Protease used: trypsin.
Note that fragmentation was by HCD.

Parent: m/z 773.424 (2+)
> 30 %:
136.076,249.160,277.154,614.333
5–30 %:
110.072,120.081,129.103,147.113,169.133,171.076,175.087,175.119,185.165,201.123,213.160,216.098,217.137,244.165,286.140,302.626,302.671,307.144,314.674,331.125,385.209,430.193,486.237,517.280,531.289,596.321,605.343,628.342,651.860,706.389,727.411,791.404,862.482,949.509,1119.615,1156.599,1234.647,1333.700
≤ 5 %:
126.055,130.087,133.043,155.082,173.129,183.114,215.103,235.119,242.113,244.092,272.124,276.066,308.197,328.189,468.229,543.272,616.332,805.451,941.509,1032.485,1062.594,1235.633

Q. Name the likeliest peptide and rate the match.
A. YLISQDVIPPLC[Carbamidomethyl]K
Match probability: 99%

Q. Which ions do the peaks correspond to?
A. 129.103 is y1-18, 130.087 is y1-17, 133.043 is C(cam) immonium, 136.076 is Y immonium, 147.113 is y1, 249.160 is a2, 277.154 is b2, 307.144 is y2, 308.197 is int(IPP), 328.189 is int(DVI), 331.125 is int(SQD), 430.193 is int(SQDV), 468.229 is int(PPLC[Carbamidomethyl]), 517.280 is y4, 614.333 is y5, 727.411 is y6, 941.509 is y8, 1156.599 is y10
Probable co-eluting peptide: VLVDGLSGVTGPYIR/2 at m/z 773.43, with 175.119 is y1, 213.160 is b2, 605.343 is y5, 706.389 is y6, 805.451 is y7, 862.482 is y8, 949.509 is y9, 1062.594 is y10, 1119.615 is y11, 1234.647 is y12